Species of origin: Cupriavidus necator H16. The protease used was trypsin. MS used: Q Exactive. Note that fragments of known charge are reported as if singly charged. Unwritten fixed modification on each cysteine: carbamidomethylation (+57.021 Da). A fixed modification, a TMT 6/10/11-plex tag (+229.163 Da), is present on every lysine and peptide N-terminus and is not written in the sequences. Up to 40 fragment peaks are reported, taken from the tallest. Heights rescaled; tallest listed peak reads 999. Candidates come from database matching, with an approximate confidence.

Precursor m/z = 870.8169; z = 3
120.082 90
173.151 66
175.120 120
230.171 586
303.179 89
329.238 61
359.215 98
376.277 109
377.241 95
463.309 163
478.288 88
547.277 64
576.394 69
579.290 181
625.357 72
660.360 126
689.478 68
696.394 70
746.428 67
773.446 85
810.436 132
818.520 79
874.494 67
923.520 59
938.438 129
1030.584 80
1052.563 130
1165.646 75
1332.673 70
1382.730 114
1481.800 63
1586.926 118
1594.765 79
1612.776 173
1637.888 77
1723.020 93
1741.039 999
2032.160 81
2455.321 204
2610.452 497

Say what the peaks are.
175.120 y1, 303.179 y3, 579.290 y5, 938.438 y8, 1382.730 y10, 1481.800 y11, 1637.888 y13, 359.215 b1, 547.277 b3, 660.360 b4, 773.446 b5, 874.494 b6, 1030.584 b8, 2032.160 b15, 810.436 y13-H2O++, 2610.452 parent, 120.082 imm F, 230.171 whole tag

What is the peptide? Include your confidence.
EMGILTVGVVSKPFDFEGAR
Reliability: 0.99
Not ruled out: none

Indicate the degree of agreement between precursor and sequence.
The deviation from the calculated m/z of 870.8170 is -0.2 ppm.

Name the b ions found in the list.
b1, b3, b4, b5, b6, b8 and b15.